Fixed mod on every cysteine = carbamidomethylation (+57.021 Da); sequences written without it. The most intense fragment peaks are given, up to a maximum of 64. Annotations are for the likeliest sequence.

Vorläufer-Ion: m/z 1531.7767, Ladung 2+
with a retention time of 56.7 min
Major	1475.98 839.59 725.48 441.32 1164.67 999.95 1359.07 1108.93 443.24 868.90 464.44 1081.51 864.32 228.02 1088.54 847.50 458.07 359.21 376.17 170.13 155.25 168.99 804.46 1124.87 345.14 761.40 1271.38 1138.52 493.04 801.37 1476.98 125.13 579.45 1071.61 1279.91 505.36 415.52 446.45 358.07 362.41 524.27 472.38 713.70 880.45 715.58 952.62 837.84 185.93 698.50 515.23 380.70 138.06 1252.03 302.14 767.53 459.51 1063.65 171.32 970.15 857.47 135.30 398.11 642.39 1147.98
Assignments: 359.21 [y3] | 458.07 [y4] | 515.23 [y5] | 725.48 [y7] | 839.59 [y8] | 952.62 [y9] | 1164.67 [y11] | 1279.91 [y12] | 1475.98 [y14] | 880.45 [y17²⁺] | 228.02 [b2] | 1476.98 [y14 isotope]
Rank 1: INPVEDMPYDENGIPVDIVLNPLGVPSR - 0.90
Chemical formula: C136H216N34O44S | Theoretical neutral mass: 3061.5430 Da | Precursor error: -1.4 ppm | From protein: DNA-directed RNA polymerase subunit beta (rpoB, P57146) | Order taken from the database: I1-N2, P3-E11, N12-I14, P15-V16, I18-V19, P22-L23, P26-R28

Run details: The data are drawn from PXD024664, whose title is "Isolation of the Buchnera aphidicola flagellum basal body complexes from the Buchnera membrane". Species: Buchnera aphidicola str. APS (Acyrthosiphon pisum). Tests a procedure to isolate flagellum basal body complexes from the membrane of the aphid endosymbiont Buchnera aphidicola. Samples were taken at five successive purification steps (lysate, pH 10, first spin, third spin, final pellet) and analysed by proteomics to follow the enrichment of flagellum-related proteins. Recorded for this sample: strain: APS (symbiont of Acyrthosiphon pisum); material: Buchnera cells isolated from pea aphids; host: Acyrthosiphon pisum line LSR1, 4th instar. Digested with trypsin. The mass spectrometer was Orbitrap Fusion. Fragments were measured at unit resolution, so match them within 0.5 m/z.